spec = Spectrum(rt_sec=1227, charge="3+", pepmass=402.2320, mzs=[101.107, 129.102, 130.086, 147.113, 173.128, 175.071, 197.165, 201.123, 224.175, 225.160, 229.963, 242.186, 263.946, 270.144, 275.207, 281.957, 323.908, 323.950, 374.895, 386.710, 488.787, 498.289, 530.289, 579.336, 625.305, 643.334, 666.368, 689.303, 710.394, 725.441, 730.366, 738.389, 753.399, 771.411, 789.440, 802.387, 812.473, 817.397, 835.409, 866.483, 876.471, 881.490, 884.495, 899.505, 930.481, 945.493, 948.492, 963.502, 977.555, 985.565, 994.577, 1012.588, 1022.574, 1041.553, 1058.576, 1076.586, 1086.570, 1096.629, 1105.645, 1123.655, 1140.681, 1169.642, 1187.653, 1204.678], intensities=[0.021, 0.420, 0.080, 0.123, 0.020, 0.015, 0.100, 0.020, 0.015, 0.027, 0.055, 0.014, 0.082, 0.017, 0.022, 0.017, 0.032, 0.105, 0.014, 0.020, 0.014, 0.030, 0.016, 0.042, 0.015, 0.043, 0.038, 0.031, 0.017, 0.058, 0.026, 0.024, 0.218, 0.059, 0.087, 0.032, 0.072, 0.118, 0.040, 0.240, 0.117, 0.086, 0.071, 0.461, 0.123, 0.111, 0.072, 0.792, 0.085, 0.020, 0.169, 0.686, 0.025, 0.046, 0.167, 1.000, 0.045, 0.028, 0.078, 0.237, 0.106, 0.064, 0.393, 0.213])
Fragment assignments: a1 at 101.107 | y1-H2O at 129.102 | y1-NH3 at 130.086 | y1 at 147.113 | b2-H2O at 224.175 | b2-NH3 at 225.160 | b2 at 242.186 | y2 at 275.207 | y7-NH3^2 at 386.710 | y10-NH3^2 at 530.289 | internal-PRGGM(+15.99)K at 643.334 | y7-CH4SO at 725.441 | y7 at 789.440 | y8-CH4SO at 812.473 | b9-CH4SO at 866.483 | y8 at 876.471 | y9-CH4SO at 899.505 | b9 at 930.481 | y9-H2O at 945.493 | y9 at 963.502 | b10-CH4SO at 994.577 | y10-CH4SO at 1012.588 | b10-NH3 at 1041.553 | b10 at 1058.576 | y10 at 1076.586 | parent at 1204.678
Possible sequences:
- KLSSPRGGM(+15.99)KK	99%
Modifications: oxidation on M9 | Elemental formula: C50H93N17O15S | Mass error: -1.3 ppm | Explained intensity: 67% | From protein: Large ribosomal subunit protein uL30 (RPL7, P18124) | Precursor neutral mass: 1203.674 Da | Order not fixed by the main ion series: P5-M9

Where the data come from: Source organism: Homo sapiens. The analysis was done without digesting the sample with a protease. Spectra from Orbitrap Fusion Lumos.